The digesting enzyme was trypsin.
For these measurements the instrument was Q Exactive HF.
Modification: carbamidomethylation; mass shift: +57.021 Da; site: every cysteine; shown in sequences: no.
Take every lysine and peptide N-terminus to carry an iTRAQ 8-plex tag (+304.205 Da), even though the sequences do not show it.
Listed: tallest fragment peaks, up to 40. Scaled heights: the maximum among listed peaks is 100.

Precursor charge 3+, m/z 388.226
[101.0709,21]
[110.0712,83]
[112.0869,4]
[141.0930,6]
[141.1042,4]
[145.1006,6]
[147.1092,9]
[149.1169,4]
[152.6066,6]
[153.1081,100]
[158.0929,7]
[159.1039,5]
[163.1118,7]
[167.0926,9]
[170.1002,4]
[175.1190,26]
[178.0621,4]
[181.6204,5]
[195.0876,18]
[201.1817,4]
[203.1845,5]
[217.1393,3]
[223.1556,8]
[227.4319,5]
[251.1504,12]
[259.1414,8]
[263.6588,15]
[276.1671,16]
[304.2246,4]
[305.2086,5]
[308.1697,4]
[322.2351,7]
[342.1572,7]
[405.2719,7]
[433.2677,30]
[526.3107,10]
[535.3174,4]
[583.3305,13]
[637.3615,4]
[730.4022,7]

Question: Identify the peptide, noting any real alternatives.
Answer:
  QFGHLTR 98%

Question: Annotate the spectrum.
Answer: 110.0712 -> immonium H | 433.2677 -> b1 | 175.1190 -> y1 | 101.0709 -> immonium Q | 195.0876 -> int GH | 276.1671 -> y2 | 263.6588 -> y4++ | 583.3305 -> y5 | 251.1504 -> int HL | 526.3107 -> y4 | 167.0926 -> int GH-CO | 223.1556 -> int HL-CO | 259.1414 -> y2-NH3 | 158.0929 -> y1-NH3 | 342.1572 -> int FGH | 730.4022 -> y6 | 308.1697 -> int GHL | 637.3615 -> b3 | 112.0869 -> immonium R-NH3

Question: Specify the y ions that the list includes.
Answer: y1, y2, y4, y5 and y6.

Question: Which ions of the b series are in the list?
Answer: b1 and b3.

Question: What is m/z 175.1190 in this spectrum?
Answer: Ion: y1. m/z: 175.1190. Corresponds to the last residue (R), charge 1+.

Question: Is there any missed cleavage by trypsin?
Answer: No missed sites.